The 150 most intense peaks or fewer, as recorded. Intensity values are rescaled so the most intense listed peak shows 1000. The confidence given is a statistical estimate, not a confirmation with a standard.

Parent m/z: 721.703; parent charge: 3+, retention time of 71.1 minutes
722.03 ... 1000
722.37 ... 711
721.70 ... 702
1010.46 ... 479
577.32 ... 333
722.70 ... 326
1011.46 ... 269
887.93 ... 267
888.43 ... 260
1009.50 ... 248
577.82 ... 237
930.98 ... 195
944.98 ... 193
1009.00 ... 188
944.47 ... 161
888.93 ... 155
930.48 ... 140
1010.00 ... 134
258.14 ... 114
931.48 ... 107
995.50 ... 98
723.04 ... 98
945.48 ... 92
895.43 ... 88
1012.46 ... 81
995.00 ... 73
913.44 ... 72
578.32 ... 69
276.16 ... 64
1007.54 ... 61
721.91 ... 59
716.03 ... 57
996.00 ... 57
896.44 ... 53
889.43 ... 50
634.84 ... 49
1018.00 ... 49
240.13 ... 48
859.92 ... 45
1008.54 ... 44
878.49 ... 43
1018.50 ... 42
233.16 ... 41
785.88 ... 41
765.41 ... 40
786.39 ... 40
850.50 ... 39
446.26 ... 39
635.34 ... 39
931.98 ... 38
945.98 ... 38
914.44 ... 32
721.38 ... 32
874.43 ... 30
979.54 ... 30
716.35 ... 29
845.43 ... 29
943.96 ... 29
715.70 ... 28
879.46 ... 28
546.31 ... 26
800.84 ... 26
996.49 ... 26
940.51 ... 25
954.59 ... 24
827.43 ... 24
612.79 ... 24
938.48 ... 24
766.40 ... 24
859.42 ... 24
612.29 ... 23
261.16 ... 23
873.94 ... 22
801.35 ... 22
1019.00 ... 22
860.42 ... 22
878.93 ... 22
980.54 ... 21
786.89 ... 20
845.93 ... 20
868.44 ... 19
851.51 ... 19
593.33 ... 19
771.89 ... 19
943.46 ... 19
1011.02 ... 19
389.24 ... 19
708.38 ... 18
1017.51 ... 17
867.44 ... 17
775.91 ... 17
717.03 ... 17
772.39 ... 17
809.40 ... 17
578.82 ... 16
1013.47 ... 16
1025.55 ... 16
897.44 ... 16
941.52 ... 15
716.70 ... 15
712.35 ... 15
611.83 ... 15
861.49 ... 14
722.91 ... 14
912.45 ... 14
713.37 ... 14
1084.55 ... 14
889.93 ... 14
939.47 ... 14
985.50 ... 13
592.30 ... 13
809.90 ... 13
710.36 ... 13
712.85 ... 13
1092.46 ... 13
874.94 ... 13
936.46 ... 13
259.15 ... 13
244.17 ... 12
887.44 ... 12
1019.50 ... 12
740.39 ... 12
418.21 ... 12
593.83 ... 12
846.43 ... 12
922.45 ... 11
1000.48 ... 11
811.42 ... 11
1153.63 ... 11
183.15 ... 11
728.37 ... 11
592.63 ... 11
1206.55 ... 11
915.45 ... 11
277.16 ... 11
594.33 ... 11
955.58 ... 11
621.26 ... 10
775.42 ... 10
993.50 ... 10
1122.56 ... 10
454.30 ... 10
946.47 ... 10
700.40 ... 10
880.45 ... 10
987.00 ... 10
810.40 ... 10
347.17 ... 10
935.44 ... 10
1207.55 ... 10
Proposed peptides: {"LFERYGEN[Deamidated]GRLSFFGLEK": 0.99}
Modifications: deamidation on N8 | Formula: C100H147N25O29 | Intensity explained: 75% | Bonds covered: 13 of 17 | Precursor neutral mass: 2162.087 Da | Residues whose order the peaks leave open: L1-F2, Y5-E7, G9-R10
Identified fragments: 233.16 -> a2, 258.14 -> y2-H2O, 259.15 -> y2-H2O isotope, 261.16 -> b2, 276.16 -> y2, 277.16 -> y2 isotope, 389.24 -> y3, 446.26 -> y4, 546.31 -> b4, 577.32 -> y10^2+, 577.82 -> y10^2+ isotope, 578.32 -> y10^2+ 2nd isotope, 578.82 -> y10^2+ 3rd isotope, 593.33 -> y5, 594.33 -> y5 isotope, 612.29 -> b10^2+, 612.79 -> b10^2+ isotope, 634.84 -> y11^2+, 635.34 -> y11^2+ isotope, 712.35 -> b12^2+, 712.85 -> b12^2+ isotope, 715.70 -> prec-H2O^3+, 716.03 -> prec-NH3^3+, 721.70 -> prec^3+, 722.03 -> prec^3+ isotope, 722.37 -> prec^3+ 2nd isotope, 722.70 -> prec^3+ 3rd isotope, 740.39 -> y6, 785.88 -> b13^2+, 786.39 -> b13^2+ isotope, 786.89 -> b13^2+ 2nd isotope, 809.40 -> y14^2+, 809.90 -> y14^2+ isotope, 810.40 -> y14^2+ 2nd isotope, 827.43 -> y7, 859.42 -> b14^2+, 859.92 -> b14^2+ isotope, 860.42 -> b14^2+ 2nd isotope, 867.44 -> a7, 878.93 -> b15-H2O^2+, 887.44 -> y15^2+, 887.93 -> b15^2+, 888.43 -> b15^2+ isotope, 888.93 -> b15^2+ 2nd isotope, 889.43 -> b15^2+ 3rd isotope, 895.43 -> b7, 896.44 -> b7 isotope, 897.44 -> b7 2nd isotope, 940.51 -> y8, 943.46 -> y16-NH3^2+, 943.96 -> y16-NH3^2+ isotope, 944.47 -> b16^2+, 944.98 -> b16^2+ isotope, 945.48 -> b16^2+ 2nd isotope, 945.98 -> b16^2+ 3rd isotope, 1000.48 -> b17-NH3^2+, 1009.00 -> b17^2+, 1009.50 -> b17^2+ isotope, 1010.00 -> b17^2+ 2nd isotope, 1010.46 -> b8, 1011.46 -> b8 isotope, 1012.46 -> b8 2nd isotope, 1013.47 -> b8 3rd isotope, 1153.63 -> y10, 1206.55 -> b10-NH3, 1207.55 -> b10-NH3 isotope

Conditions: The biological source of the sample is Homo sapiens. Conditions of this sample: strain: U2OS; treatment: untreated; time: 0 h; extract: His10-SUMO-2 conjugate purification (denaturing). Peptides were generated by digestion with trypsin. Fragmentation method: HCD.